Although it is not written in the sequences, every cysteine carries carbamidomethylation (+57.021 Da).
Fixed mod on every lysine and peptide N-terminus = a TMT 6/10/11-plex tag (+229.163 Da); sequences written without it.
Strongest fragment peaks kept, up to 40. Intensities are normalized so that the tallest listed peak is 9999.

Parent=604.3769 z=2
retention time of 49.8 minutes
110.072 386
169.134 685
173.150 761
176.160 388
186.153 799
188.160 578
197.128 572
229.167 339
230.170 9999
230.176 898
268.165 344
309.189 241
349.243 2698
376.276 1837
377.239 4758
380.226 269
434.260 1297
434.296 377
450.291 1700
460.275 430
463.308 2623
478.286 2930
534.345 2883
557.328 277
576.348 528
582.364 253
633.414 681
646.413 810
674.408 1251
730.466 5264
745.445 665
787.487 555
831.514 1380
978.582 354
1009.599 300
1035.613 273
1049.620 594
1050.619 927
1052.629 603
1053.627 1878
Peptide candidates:
1) FTPVASK (high)
Chemical formula: C51[13C]8H96N10[15N]2O14 | Precursor error: +1.2 ppm | Matched intensity: 77% | Bond coverage: 6 of 6 | Order taken from the database: none
Peak labels:
376.276 y1
463.308 y2
534.345 y3
633.414 y4
730.466 y5
831.514 y6
377.239 b1
478.286 b2
674.408 b4
745.445 b5
460.275 b2-H2O
557.328 b3-H2O
349.243 a1
450.291 a2
646.413 a4
169.134 int PV-CO
197.128 int PV
268.165 int PVA
230.170 cleaved tag

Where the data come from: The sample material stems from Homo sapiens. Conditions of this sample: run type: fraction series; material: cells; fraction: 7. Protease used: trypsin. Mass spectrometer: Q Exactive HF. Fragmentation method: HCD.